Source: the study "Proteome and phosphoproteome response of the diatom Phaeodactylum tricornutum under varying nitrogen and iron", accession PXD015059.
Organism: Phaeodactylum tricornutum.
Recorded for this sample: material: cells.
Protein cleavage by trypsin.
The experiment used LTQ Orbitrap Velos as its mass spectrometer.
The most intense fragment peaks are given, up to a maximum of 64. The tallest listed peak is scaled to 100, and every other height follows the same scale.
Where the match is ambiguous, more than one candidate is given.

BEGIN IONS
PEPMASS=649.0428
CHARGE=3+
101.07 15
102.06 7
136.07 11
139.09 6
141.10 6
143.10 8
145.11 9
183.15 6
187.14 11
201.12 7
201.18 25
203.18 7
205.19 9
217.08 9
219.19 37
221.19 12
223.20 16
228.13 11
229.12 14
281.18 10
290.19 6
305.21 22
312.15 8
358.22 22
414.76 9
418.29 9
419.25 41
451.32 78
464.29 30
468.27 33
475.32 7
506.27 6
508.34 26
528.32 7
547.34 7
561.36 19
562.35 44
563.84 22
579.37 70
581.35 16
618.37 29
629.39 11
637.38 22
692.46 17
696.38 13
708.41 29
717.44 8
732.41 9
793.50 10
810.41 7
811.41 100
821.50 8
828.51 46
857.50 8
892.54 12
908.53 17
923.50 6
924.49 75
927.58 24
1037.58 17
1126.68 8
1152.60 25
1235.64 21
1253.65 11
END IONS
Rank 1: [iTRAQ8plex]-YIDN[Deamidated]LLDTIQK[iTRAQ8plex], probability 99%
Modified residues: an iTRAQ 8-plex tag on the N-terminus, deamidation on N4 and an iTRAQ 8-plex tag on K11
Monoisotopic mass: 1944.1029 Da
Precursor error: +1.9 ppm
Share of listed intensity explained: 52%
Backbone bonds with an ion: 10 of 10
Species: Phaeodactylum tricornutum
Order not fixed by the main ion series: none
Peak identities: 101.07 [imm(Q)], 136.07 [imm(Y)], 201.12 [int(ID-CO)], 217.08 [int(DT)], 229.12 [int(ID)], 290.19 [y2++], 305.21 [cleaved tag], 451.32 [y1], 468.27 [b1], 561.36 [y2-H2O], 562.35 [y2-NH3], 579.37 [y2], 581.35 [b2], 692.46 [y3], 696.38 [b3], 793.50 [y4], 811.41 [b4], 908.53 [y5], 924.49 [b5], 1037.58 [b6], 1152.60 [b7], 1235.64 [b8-H2O], 1253.65 [b8]